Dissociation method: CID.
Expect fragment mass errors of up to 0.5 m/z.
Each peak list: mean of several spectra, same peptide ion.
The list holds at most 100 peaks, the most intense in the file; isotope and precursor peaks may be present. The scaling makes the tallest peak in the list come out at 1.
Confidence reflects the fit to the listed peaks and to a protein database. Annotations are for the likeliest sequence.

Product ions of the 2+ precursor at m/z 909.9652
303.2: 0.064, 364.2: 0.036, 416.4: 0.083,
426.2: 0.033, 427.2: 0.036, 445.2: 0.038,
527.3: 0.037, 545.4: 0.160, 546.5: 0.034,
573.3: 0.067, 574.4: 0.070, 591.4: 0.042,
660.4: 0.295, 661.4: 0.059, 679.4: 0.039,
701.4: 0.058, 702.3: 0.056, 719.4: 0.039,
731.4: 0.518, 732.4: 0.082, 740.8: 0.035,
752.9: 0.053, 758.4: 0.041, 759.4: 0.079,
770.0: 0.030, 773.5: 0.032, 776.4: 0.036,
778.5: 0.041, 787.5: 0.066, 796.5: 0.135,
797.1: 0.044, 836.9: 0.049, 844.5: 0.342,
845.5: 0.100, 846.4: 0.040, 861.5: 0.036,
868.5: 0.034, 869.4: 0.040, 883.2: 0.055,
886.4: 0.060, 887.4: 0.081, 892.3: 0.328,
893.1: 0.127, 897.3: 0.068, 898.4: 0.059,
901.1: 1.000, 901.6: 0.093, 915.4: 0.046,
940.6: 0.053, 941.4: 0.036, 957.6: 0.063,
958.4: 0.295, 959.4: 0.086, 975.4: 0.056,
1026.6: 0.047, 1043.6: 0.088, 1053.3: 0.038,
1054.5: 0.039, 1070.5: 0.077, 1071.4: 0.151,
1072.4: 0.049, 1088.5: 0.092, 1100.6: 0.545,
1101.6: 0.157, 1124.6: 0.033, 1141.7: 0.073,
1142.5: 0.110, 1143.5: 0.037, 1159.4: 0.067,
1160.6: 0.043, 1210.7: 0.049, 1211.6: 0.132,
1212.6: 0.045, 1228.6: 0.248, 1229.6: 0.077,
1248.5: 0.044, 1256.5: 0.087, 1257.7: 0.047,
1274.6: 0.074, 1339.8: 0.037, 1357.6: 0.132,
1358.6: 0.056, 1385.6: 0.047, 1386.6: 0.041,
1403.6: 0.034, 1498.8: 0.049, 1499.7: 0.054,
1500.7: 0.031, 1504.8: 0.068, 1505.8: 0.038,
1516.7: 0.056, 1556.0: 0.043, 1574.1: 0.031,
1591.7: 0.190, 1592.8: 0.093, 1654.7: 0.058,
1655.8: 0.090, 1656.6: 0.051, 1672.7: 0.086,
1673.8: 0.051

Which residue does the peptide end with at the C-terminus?
Lysine, written K.

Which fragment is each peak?
y3 303.2, y4 416.4, y5 545.4, y6 660.4, y7 731.4, y8 844.5, y10 1043.6, y11 1100.6, y12 1228.6, y13 1357.6, y13^2+ 679.4, y14 1504.8, y14^2+ 752.9, y15 1591.7, y15^2+ 796.5, b5 591.4, b6 719.4, b7 776.4, b9 975.4, b10 1088.5, b12 1274.6, b13 1403.6, b14 1516.7, b16 1672.7, y5-H2O 527.3, y10-NH3 1026.6, y12-H2O 1210.7, y12-NH3 1211.6, b4-NH3 445.2, b5-H2O 573.3, b5-NH3 574.4, b6-H2O 701.4, b7-H2O 758.4, b7-NH3 759.4, b8-H2O 886.4, b8-NH3 887.4, b9-NH3 958.4, b10-H2O 1070.5, b11-NH3 1142.5, b12-H2O 1256.5, b13-H2O 1385.6, b14-H2O 1498.8, b14-NH3 1499.7, b16-NH3 1655.8, p-H2O^2+ 901.1, y5 M+1 546.5, y6 M+1 661.4, y7 M+1 732.4, y8 M+1 845.5, b9-NH3 M+1 959.4, y11 M+1 1101.6, b11-NH3 M+1 1143.5, y12-NH3 M+1 1212.6, y12 M+1 1229.6, y13 M+1 1358.6, b14-NH3 M+1 1500.7, y14 M+1 1505.8, y15 M+1 1592.8

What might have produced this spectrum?
QVSFEQGQALADELGVK
Posterior probability: 99%

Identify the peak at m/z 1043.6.
Ion: y10. m/z: 1043.6. Corresponds to the last 10 residues (QALADELGVK), charge 1+.